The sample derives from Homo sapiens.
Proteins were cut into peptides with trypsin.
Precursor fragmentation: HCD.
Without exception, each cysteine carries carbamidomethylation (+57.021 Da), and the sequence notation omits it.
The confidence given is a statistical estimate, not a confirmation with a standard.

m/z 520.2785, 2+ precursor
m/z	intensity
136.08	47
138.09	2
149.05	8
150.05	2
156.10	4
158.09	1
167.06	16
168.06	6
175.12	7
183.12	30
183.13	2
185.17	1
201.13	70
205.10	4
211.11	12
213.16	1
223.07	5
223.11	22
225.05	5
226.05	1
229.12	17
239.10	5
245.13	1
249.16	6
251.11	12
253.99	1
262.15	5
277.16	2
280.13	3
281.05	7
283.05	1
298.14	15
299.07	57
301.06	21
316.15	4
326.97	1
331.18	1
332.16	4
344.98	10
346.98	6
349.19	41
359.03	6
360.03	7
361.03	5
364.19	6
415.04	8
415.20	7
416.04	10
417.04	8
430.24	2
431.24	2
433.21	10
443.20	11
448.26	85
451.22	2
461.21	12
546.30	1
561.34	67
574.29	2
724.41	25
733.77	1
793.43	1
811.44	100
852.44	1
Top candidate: EVSYIVSSR
Probability: 0.99
Molecular formula: C45H74N12O16; Mass error: +7.6 ppm; Matched intensity: 67%; Bonds covered: 7 of 8; Measured neutral mass: 1038.542 Da
Marked peaks:
- 175.12: y1
- 262.15: y2
- 349.19: y3
- 448.26: y4
- 561.34: y5
- 724.41: y6
- 811.44: y7
- 229.12: b2
- 316.15: b3
- 158.09: y1-NH3
- 245.13: y2-NH3
- 331.18: y3-H2O
- 332.16: y3-NH3
- 430.24: y4-H2O
- 793.43: y7-H2O
- 211.11: b2-H2O
- 298.14: b3-H2O
- 461.21: b4-H2O
- 574.29: b5-H2O
- 201.13: a2
- 185.17: internal-IV-CO
- 213.16: internal-IV
- 223.11: internal-SY-CO
- 249.16: internal-YI-CO
- 251.11: internal-SY
- 277.16: internal-YI
- 364.19: internal-SYI
- 136.08: imm(Y)